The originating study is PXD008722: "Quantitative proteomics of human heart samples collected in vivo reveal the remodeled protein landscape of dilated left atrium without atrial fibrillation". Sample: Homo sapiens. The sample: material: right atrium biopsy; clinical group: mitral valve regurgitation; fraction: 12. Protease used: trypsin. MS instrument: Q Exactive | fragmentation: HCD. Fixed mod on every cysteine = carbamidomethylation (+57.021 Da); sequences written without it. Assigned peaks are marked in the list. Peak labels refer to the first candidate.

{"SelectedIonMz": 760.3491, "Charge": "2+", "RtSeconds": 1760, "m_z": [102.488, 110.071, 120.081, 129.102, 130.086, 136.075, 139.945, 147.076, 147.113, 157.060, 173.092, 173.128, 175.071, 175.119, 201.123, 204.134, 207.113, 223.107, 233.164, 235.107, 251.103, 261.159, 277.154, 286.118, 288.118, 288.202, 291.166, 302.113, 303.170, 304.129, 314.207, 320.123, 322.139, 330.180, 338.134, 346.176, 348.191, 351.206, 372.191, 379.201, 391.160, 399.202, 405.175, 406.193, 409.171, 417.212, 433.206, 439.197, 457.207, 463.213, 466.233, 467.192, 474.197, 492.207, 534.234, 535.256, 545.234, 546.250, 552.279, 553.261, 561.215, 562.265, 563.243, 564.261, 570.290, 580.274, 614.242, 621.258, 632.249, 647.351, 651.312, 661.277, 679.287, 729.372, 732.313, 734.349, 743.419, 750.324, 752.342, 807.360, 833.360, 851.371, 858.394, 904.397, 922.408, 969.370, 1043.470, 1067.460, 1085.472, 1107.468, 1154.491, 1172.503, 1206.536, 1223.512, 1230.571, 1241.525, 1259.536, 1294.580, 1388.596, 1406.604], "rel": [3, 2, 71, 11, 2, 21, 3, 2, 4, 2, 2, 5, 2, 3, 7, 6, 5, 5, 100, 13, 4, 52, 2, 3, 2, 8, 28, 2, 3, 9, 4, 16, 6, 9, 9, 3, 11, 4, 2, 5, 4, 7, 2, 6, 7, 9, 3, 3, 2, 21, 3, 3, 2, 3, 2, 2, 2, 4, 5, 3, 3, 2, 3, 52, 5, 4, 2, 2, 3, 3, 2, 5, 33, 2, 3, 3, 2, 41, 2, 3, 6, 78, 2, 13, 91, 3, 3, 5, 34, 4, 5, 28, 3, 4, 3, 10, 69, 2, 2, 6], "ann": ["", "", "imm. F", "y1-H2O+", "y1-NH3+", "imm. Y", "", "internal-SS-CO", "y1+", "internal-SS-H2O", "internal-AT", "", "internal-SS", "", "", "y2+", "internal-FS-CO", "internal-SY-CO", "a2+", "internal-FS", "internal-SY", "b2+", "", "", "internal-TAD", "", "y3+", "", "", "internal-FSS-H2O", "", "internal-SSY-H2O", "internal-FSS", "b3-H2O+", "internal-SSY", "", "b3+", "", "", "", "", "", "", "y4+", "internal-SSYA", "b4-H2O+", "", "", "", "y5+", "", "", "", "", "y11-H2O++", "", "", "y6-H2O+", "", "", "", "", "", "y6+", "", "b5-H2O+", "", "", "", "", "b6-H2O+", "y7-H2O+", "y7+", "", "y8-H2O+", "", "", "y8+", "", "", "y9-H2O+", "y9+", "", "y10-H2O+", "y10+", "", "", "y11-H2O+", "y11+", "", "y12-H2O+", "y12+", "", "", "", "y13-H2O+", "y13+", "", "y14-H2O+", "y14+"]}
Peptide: LFSSYATADTGDSGK, almost certain, 99%
Chemical formula: C65H98N16O26; Explained intensity: 85%; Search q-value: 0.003; Protein match: Myosin-6 (MYH6, P13533); Location: 621-635; Measured neutral mass: 1518.684 Da; Stretches of unproven order: none